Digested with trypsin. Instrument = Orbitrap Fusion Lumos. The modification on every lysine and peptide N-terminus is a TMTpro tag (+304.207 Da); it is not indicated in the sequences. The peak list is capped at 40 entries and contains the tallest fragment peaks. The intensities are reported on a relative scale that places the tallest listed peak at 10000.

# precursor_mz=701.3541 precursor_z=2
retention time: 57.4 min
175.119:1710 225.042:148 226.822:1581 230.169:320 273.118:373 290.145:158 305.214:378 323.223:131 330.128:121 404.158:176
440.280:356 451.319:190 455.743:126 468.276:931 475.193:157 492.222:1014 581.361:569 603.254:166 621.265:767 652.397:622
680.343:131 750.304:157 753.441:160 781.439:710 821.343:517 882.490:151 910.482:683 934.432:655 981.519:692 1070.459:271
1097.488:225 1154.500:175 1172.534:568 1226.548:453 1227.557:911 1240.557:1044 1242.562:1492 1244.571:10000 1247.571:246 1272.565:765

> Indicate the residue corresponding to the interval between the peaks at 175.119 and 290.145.
gap=115.026; residue=aspartate (D); residue mass=115.027

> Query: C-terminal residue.
Arginine, i.e. R.

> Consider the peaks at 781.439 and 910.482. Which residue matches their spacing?
Subtraction gives 129.043, which matches the residue mass of glutamine (Q) with deamidation (129.043).

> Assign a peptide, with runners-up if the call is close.
YLAEQ(deam)AMDR [high]

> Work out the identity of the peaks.
175.119 y(1) +R | 290.145 y(2) +D | 492.222 y(4) +AM | 621.265 y(5) +Q(deam) | 750.304 y(6) +E | 821.343 y(7) +A | 934.432 y(8) +L | 468.276 b(1) +Y | 581.361 b(2) +L | 652.397 b(3) +A | 781.439 b(4) +E | 910.482 b(5) +Q(deam) | 981.519 b(6) +A | 273.118 y(2)-NH3 | 404.158 y(3)-NH3 | 475.193 y(4)-NH3 | 603.254 y(5)-H2O | 440.280 a(1) | 753.441 a(4) | 882.490 a(5) | 330.128 int AEQ(deam) | 305.214 whole tag

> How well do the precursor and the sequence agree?
A theoretical m/z of 701.3538 puts the error at +0.4 ppm.

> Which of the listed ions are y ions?
y1, y2, y4, y5, y6, y7 and y8.

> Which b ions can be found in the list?
b1, b2, b3, b4, b5 and b6.

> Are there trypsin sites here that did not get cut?
None.